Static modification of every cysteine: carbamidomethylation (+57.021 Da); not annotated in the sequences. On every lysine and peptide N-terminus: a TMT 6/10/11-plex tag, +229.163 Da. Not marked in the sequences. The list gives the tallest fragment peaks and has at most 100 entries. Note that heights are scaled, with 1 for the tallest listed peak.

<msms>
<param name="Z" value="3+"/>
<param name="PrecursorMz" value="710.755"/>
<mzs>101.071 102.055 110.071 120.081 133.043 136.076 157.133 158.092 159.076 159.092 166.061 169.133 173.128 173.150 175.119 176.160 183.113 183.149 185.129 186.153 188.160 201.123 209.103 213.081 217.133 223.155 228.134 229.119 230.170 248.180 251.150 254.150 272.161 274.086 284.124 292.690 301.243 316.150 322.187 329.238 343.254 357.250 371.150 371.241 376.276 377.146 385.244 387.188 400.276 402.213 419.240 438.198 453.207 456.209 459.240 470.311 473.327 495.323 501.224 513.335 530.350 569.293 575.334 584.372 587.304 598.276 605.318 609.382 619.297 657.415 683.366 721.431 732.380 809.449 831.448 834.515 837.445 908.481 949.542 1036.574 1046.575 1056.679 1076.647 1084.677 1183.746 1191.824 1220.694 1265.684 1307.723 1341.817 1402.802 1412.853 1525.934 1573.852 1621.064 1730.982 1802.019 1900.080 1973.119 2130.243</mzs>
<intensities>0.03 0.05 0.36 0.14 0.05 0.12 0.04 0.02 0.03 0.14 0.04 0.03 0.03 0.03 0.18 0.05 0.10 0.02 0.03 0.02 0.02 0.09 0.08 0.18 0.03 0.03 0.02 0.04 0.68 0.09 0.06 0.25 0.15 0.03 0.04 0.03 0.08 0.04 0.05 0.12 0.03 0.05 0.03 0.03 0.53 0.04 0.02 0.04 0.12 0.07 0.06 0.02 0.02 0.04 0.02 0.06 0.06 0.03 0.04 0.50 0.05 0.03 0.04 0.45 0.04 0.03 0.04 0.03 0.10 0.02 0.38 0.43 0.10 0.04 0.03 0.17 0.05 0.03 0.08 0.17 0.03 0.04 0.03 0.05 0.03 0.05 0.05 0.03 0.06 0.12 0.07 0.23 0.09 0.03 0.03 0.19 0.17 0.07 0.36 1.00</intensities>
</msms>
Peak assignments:
175.119 → y1 +R
322.187 → y2 +F
419.240 → y3 +P
605.318 → y4 +W
1046.575 → y9
1730.982 → y13
1802.019 → y14 +A
329.238 → b1 +V
400.276 → b2 +A
1084.677 → b6
1183.746 → b7 +V
1341.817 → b9 +SA
1412.853 → b10 +A
1525.934 → b11 +I
158.092 → y1-NH3
402.213 → y3-NH3
301.243 → a1
1056.679 → a6
2130.243 → parent
102.055 → Imm-E
120.081 → Imm-F
159.092 → Imm-W
230.170 → tag ion
Ranked matches:
1) VAPTKEVSAAIWPFR - near certain, 99%
PTMs: only the fixed ones
Elemental formula: C95[13C]8H162N22[15N]2O24
Calculated monoisotopic mass: 2129.2403 Da
Explained intensity: 35%
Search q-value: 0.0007
From protein: PGAP2-interacting protein (CWH43, Q9H720)
Protein positions: 422-436
Species: Homo sapiens
Observed mass: 2129.243 Da
Stretches of unproven order: P3-E6, S8-A9

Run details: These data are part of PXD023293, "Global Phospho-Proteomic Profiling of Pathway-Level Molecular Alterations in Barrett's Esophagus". Sample source (organism): Homo sapiens. Conditions of this sample: material: esophageal biopsy; multiplexed: Barrett's esophagus, paired adjacent normal and non-Barrett's control biopsies. Proteolytic enzyme: trypsin. Measured on Q Exactive HF-X. Where isotope peaks gave a fragment's charge, it was converted to its singly charged m/z.